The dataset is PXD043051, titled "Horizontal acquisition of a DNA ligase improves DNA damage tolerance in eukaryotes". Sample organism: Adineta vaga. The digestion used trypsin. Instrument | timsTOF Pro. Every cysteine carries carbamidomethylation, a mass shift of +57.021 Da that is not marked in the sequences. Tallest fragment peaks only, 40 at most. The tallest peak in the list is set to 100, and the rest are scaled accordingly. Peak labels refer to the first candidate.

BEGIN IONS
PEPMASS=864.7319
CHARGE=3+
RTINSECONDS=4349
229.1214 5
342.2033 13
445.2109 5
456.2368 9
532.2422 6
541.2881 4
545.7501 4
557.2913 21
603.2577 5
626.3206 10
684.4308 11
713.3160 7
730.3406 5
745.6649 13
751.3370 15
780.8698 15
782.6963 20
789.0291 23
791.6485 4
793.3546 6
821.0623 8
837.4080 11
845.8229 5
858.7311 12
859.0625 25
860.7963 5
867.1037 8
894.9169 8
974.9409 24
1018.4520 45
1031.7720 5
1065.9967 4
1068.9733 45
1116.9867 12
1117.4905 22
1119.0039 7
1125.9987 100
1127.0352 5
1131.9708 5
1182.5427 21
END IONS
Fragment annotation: 603.2577 = y9^2, 780.8698 = y12^2, 837.4080 = y13^2, 894.9169 = y14^2, 974.9409 = y15^2, 1018.4520 = y16^2, 1068.9733 = y17^2, 1125.9987 = y18^2, 1182.5427 = y19^2, 229.1214 = b2, 342.2033 = b3, 456.2368 = b4, 557.2913 = b5, 1116.9867 = y18-H2O^2, 1117.4905 = y18-NH3^2, 626.3206 = b6-H2O, 858.7311 = prec-H2O^3, 859.0625 = prec-NH3^3
Peptide call: DLINTSCDLELLEACKEEFHR - high
PTMs: only the fixed ones
Calculated monoisotopic mass: 2591.1996 Da
Matched intensity: 69%
Measured neutral mass: 2591.174 Da
Residues the ladder does not order: D1-L2, E10-L12, E13-R21